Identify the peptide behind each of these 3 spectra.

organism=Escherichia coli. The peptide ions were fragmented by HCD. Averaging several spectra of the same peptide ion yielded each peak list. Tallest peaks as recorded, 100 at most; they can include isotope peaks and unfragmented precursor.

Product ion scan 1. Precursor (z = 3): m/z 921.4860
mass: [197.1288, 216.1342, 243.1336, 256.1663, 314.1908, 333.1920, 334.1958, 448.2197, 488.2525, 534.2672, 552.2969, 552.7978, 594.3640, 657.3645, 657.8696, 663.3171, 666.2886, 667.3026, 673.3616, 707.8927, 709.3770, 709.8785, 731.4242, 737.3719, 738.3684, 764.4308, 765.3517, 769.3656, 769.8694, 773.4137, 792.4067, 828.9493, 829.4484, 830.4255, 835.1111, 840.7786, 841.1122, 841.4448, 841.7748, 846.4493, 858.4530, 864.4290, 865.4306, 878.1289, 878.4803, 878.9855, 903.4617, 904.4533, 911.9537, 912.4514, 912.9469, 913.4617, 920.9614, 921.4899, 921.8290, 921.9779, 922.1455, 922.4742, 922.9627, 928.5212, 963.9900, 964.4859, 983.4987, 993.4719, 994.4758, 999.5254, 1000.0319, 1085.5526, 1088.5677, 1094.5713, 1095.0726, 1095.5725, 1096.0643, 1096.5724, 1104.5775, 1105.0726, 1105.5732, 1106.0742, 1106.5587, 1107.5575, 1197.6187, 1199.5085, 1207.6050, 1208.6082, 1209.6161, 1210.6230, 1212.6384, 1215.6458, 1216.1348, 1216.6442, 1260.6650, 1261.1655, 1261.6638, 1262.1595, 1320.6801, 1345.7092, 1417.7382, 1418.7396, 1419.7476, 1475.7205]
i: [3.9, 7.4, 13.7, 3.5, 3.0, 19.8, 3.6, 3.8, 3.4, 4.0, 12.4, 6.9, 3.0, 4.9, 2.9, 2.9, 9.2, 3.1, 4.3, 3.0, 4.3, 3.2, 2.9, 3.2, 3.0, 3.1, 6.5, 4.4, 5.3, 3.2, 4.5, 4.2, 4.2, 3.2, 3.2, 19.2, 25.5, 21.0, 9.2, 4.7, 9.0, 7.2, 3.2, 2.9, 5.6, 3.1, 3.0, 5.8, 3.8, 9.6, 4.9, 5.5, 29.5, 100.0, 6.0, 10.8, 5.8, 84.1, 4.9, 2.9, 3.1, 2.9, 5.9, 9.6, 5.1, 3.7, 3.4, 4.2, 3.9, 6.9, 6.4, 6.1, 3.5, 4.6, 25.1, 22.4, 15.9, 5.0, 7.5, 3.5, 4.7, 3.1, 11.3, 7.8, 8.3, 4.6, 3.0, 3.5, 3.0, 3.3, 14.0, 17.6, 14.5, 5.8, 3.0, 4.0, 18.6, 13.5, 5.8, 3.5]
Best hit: LEPSKPLAHDEKPITIEVVSMDWK (prob. 0.99)
Labelled peaks:
mz,ion
216.1342,int SK
243.1336,b2
333.1920,y2
334.1958,y2 iso1
448.2197,y3
534.2672,int PLAHD
594.3640,int PSKPLA
663.3171,int PLAHDE
666.2886,y5
667.3026,y5 iso1
673.3616,b12++
709.3770,y12++
709.8785,y12++ iso1
764.4308,y13-H2O++
765.3517,y6
773.4137,y13++
828.9493,b15++
829.4484,b15++ iso1
840.7786,y22+++
841.1122,y22+++ iso1
841.4448,y22+++ iso2
841.7748,y22+++ iso3
864.4290,y7
865.4306,y7 iso1
921.4899,precursor+++
921.8290,precursor+++ iso1
963.9900,y16++
964.4859,y16++ iso1
993.4719,y8
994.4758,y8 iso1
1088.5677,b10
1104.5775,y19++
1105.0726,y19++ iso1
1105.5732,y19++ iso2
1106.0742,y19++ iso3
1106.5587,y9
1107.5575,y9 iso1
1207.6050,y10
1208.6082,y10 iso1
1209.6161,y10 iso2
1210.6230,y10 iso3
1215.6458,b22++
1216.1348,b22++ iso1
1216.6442,b22++ iso2
1260.6650,y22++
1261.1655,y22++ iso1
1261.6638,y22++ iso2
1262.1595,y22++ iso3
1320.6801,y11
1345.7092,b12
1417.7382,y12
1418.7396,y12 iso1
1419.7476,y12 iso2

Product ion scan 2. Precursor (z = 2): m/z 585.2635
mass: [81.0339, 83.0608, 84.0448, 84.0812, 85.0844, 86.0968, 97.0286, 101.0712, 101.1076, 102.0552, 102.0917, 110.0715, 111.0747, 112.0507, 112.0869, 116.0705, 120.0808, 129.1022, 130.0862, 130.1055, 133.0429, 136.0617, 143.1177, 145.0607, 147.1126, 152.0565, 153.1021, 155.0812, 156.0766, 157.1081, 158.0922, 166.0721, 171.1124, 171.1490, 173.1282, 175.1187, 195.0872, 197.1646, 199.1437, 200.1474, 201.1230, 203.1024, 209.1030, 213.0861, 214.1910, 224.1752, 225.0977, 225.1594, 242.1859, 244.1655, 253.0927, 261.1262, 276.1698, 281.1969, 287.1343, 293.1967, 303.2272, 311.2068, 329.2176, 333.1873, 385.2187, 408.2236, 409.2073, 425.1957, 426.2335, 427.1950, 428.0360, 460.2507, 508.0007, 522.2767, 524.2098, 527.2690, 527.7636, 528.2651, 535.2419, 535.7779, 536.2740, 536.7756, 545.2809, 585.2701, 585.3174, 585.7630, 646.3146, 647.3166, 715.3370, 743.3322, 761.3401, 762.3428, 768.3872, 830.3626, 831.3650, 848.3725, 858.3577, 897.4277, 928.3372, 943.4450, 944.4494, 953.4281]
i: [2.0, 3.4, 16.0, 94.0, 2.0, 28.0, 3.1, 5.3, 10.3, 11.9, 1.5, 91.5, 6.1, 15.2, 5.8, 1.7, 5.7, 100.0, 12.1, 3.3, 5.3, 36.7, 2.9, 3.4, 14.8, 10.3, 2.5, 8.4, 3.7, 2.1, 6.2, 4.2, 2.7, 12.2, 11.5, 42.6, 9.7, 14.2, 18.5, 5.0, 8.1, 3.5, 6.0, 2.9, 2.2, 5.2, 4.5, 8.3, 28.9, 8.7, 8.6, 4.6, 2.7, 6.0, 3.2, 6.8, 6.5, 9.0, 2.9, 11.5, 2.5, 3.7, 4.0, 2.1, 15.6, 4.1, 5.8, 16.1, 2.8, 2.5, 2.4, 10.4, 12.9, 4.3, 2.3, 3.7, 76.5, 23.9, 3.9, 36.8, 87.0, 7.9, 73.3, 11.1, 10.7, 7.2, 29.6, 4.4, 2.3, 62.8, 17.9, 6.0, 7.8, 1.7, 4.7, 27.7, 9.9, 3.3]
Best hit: KIS[Phospho]N[Deamidated]GEGVER (prob. 0.99)
Labelled peaks:
mz,ion
84.0448,immonium E-H2O
84.0812,immonium K-NH3
85.0844,immonium K-NH3 iso1
86.0968,immonium L/I
101.1076,a1
102.0552,immonium E
112.0869,immonium R-NH3
157.1081,y1-H2O
158.0922,y1-NH3
175.1187,y1
214.1910,a2
224.1752,b2-H2O
225.1594,b2-NH3
242.1859,b2
287.1343,y2-NH3
311.2068,b3-H3PO4
385.2187,y3-H2O
426.2335,b4-H3PO4
460.2507,y4
524.2098,b4
536.2740,precursor-H3PO4++
536.7756,precursor-H3PO4++ iso1
585.2701,precursor++
585.7630,precursor++ iso1
646.3146,y6
647.3166,y6 iso1
743.3322,y7-H2O
761.3401,y7
762.3428,y7 iso1
768.3872,b8-H3PO4
830.3626,y8-H3PO4
831.3650,y8-H3PO4 iso1
897.4277,b9-H3PO4
928.3372,y8
943.4450,y9-H3PO4
944.4494,y9-H3PO4 iso1

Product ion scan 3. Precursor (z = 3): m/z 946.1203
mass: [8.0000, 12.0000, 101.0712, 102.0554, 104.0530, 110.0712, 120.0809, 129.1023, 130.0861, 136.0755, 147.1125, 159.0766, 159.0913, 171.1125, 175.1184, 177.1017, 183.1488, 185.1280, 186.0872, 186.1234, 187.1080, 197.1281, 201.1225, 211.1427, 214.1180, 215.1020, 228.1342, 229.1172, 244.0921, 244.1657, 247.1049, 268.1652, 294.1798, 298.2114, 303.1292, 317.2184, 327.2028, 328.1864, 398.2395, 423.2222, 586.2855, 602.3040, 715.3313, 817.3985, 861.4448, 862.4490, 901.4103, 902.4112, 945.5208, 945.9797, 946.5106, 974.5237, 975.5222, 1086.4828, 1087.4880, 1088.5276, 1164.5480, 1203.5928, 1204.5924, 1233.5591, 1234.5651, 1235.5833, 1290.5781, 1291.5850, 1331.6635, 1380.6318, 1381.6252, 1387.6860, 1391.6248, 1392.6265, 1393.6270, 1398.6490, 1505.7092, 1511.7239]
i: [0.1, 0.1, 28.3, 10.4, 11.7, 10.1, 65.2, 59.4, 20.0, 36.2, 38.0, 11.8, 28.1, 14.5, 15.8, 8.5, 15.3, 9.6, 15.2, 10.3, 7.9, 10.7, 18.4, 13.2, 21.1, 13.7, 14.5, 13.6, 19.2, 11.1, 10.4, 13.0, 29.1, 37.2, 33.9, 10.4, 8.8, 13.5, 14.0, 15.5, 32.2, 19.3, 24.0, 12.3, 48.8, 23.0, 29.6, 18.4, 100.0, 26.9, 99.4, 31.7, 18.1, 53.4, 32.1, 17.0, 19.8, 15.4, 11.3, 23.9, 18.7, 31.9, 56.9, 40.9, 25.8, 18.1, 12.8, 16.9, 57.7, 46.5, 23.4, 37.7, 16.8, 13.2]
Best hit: LGFKGETQIN[Deamidated]DQLTGFGQWEYEFK (prob. 0.85) / LGFKGETQINDQ[Deamidated]LTGFGQWEYEFK (prob. 0.10)
Too few site-determining ions to place the modification firmly.
Labelled peaks for the leading candidate:
mz,ion
101.0712,immonium Q
102.0554,immonium E
120.0809,immonium F
129.1023,y1-H2O
130.0861,y1-NH3
136.0755,immonium Y
147.1125,y1
159.0766,int TG
159.0913,immonium W
171.1125,b2
186.0872,int GQ
186.1234,int KG
201.1225,int IN[Deamidated]-CO
229.1172,int IN[Deamidated]
244.0921,int DQ
294.1798,y2
423.2222,y3
586.2855,y4
715.3313,y5
861.4448,b8
862.4490,b8 iso1
901.4103,y6
902.4112,y6 iso1
974.5237,b9
975.5222,b9 iso1
1086.4828,y8
1087.4880,y8 iso1
1233.5591,y9
1234.5651,y9 iso1
1290.5781,y10
1291.5850,y10 iso1
1391.6248,y11
1392.6265,y11 iso1
1393.6270,y11 iso2